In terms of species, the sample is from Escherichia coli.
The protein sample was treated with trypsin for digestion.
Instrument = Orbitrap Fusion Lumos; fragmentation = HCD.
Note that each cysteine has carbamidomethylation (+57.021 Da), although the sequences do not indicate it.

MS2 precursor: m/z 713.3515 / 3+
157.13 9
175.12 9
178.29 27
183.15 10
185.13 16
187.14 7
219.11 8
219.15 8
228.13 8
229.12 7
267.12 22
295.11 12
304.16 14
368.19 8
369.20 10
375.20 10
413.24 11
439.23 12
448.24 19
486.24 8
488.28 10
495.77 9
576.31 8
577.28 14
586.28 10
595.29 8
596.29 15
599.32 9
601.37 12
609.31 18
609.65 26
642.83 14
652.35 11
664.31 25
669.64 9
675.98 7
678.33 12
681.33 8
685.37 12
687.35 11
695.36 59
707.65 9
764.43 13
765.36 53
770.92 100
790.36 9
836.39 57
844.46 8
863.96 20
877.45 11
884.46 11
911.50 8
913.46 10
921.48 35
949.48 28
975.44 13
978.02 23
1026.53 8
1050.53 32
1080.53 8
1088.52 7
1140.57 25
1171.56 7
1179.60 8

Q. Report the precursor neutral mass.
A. M = (m/z − 1.00728) × 3 = 2137.033 Da.

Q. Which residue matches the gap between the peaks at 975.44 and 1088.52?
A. They sit 113.08 apart, and that matches leucine or isoleucine (L/I) (residue mass 113.08).

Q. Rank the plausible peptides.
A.
1. YMPNGGAVANITLATSESWR, high

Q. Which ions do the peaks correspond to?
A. 175.12 is y1, 228.13 is int GAV, 267.12 is a2, 295.11 is b2, 448.24 is y3, 577.28 is y4, 664.31 is y5, 765.36 is y6, 790.36 is b8, 836.39 is y7, 913.46 is y18-H2O 2+, 949.48 is y8, 975.44 is b10, 1050.53 is y9, 1088.52 is b11, 1171.56 is b12-H2O
Probably mixed in: VRNEGLNTLNDFYLLAER (3+), giving 304.16 is y2, 375.20 is y3, 488.28 is y4, 601.37 is y5, 764.43 is y6, 884.46 is b8, 911.50 is y7, 1026.53 is y8, 1140.57 is y9